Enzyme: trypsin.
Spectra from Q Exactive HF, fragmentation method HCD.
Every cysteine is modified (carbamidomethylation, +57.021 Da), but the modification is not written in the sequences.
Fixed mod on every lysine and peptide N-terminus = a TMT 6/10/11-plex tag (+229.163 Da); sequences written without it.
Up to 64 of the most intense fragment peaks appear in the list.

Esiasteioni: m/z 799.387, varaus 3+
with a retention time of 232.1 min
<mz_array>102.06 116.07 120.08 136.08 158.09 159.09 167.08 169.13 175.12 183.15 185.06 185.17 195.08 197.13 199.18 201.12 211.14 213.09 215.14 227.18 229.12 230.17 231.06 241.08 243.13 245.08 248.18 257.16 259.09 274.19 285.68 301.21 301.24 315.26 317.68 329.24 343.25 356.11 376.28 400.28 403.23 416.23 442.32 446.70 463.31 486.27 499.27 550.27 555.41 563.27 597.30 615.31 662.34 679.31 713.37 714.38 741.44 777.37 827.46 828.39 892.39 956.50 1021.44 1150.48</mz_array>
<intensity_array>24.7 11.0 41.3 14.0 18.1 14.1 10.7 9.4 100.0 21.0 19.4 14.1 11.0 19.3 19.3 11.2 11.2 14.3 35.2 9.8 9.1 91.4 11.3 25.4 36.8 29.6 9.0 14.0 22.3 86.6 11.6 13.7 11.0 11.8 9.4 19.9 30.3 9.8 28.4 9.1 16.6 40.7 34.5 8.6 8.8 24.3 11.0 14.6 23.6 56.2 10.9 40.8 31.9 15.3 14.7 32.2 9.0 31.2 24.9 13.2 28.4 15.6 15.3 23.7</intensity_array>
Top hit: ADM(+15.99)VDDEELLELVEM(+15.99)EVR [near certain, 99%]
Calculated mass: 2395.1337 Da
Bond coverage: 13 of 17
Precursor neutral mass: 2395.139 Da
Ion assignments: 175.12 y1, 230.17 intact tag, 274.19 y2, 563.27 b3, 615.31 y5-64, 416.23 b2, 714.38 y6-64, 662.34 b4, 777.37 b5, 892.39 b6, 827.46 y7-64, 102.06 immonium E, 486.27 y4-64, 1150.48 b8, 158.09 y1-17, 403.23 y3, 956.50 y8-64, 679.31 y5, 1021.44 b7, 713.37 b5-64, 550.27 y4, 257.16 y2-17, 301.21 b1, 828.39 b6-64, 499.27 b3-64